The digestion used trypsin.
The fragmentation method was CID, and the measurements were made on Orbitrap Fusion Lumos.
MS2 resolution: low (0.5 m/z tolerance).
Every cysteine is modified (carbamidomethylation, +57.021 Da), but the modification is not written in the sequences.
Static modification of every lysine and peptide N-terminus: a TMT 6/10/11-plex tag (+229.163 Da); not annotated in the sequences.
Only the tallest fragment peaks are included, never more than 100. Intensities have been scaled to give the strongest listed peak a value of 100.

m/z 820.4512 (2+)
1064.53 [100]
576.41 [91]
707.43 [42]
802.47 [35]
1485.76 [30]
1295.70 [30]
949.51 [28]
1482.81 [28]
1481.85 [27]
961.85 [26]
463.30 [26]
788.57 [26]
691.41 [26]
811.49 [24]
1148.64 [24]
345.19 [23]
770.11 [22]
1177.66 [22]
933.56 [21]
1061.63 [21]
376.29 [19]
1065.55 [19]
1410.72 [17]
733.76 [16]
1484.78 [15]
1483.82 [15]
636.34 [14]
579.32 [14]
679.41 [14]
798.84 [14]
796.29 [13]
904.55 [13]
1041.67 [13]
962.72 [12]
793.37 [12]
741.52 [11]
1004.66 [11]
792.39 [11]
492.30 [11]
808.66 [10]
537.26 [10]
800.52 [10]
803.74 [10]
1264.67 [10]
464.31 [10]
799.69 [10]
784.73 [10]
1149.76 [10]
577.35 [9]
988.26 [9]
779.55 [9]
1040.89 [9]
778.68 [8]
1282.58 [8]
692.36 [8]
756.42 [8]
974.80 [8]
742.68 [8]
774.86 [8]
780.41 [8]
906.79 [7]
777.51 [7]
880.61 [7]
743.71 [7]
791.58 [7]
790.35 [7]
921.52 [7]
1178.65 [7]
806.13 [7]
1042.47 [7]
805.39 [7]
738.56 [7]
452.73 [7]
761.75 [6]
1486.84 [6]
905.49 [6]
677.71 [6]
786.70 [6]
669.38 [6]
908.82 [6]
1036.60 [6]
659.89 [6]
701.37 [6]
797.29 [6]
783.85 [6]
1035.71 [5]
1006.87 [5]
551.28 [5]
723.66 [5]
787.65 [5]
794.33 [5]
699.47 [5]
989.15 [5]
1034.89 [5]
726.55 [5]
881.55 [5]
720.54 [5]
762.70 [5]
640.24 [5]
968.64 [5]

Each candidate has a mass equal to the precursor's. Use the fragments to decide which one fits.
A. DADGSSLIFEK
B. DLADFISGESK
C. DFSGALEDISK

Select C (DFSGALEDISK). Matched b and y ion counts: 6 for A, 8 for B and 18 for C.

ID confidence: near certain, 99%
Matched peaks: 376.29 = y1, 463.30 = y2, 576.41 = y3, 691.41 = y4, 933.56 = y6, 1004.66 = y7, 1061.63 = y8, 1148.64 = y9, 1295.70 = y10, 345.19 = b1, 492.30 = b2, 579.32 = b3, 636.34 = b4, 707.43 = b5, 949.51 = b7, 1064.53 = b8, 1177.66 = b9, 1264.67 = b10, 802.47 = b6-18, 551.28 = a3, 679.41 = a5, 921.52 = a7, 1036.60 = a8, 811.49 = precursor-18^2, 577.35 = y3 M+1, 692.36 = y4 M+1, 1065.55 = b8 M+1, 1149.76 = y9 M+1, 1178.65 = b9 M+1